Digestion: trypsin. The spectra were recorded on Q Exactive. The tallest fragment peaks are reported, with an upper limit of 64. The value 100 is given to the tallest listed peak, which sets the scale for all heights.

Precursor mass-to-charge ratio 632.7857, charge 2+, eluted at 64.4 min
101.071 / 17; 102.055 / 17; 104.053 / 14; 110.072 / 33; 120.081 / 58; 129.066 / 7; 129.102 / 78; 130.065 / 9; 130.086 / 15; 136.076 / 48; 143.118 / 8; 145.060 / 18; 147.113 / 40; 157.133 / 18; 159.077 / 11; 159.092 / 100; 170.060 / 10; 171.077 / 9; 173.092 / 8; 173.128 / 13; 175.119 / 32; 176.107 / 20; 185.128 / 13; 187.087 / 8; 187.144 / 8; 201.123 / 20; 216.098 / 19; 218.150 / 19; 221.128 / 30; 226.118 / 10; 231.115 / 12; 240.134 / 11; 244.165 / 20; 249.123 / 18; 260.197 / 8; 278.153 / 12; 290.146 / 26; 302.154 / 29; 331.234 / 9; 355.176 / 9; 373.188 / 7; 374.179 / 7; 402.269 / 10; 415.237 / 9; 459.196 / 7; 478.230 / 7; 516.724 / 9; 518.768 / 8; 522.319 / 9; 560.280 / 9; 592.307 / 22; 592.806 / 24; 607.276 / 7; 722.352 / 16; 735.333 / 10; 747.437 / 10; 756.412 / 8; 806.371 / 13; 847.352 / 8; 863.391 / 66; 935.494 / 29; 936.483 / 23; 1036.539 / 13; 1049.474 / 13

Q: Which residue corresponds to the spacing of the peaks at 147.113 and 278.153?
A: The step is 131.040; methionine (M) has residue mass 131.040 and matches it.

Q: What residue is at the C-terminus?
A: The residue is lysine (K).

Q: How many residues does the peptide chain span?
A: Length: 12 residues.

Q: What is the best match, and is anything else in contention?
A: {"SGAWGAQEAEMK": 0.99}

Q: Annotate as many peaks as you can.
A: y1+ 147.113 | y2+ 278.153 | y4+ 478.230 | y5+ 607.276 | y6+ 735.333 | y7+ 806.371 | y8+ 863.391 | y9+ 1049.474 | b2+ 145.060 | b3+ 216.098 | b5+ 459.196 | y1-H2O+ 129.102 | y1-NH3+ 130.086 | y9-NH3++ 516.724 | immonium Q 101.071 | immonium E 102.055 | immonium M 104.053 | immonium W 159.092